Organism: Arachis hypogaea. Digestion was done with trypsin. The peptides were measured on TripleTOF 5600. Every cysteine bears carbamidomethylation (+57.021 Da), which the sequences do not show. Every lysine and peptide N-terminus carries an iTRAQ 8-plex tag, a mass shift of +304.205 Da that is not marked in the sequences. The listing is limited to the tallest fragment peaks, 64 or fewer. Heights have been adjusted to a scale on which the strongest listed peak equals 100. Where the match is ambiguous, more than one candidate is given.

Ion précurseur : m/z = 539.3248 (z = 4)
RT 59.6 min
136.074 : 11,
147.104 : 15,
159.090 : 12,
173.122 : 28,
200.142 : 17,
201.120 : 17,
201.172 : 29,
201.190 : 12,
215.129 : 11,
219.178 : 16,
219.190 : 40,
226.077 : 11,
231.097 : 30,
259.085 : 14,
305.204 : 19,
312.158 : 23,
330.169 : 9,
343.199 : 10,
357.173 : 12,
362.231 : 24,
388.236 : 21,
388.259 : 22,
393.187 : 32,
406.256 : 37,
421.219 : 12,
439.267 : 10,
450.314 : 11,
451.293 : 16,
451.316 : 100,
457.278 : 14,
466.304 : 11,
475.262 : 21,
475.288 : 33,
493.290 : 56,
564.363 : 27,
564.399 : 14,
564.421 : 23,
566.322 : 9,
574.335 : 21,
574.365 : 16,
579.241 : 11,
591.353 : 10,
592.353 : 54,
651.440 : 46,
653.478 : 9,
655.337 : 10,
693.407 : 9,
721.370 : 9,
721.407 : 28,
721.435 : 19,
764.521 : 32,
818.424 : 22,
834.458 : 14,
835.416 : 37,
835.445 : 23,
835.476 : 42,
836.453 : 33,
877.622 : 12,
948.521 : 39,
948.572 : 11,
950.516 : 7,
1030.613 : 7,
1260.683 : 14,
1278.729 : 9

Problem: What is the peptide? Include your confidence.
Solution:
1. TSVENIVTEILSIK [very high]

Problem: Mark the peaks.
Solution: {"357.173": "ENI internal", "406.256": "b1", "451.316": "y1", "475.288": "b2-H2O", "493.290": "b2", "564.363": "a3", "564.399": "y2", "592.353": "b3", "651.440": "y3", "693.407": "a4", "721.407": "b4", "764.521": "y4", "818.424": "b5-NH3", "835.445": "b5", "948.521": "b6", "1260.683": "b9-NH3"}

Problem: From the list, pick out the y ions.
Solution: y1, y2, y3 and y4.

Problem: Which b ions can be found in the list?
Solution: b1, b2, b3, b4, b5 and b6.

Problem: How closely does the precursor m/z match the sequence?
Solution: By calculation the m/z is 539.3265, which means an error of -3.1 ppm.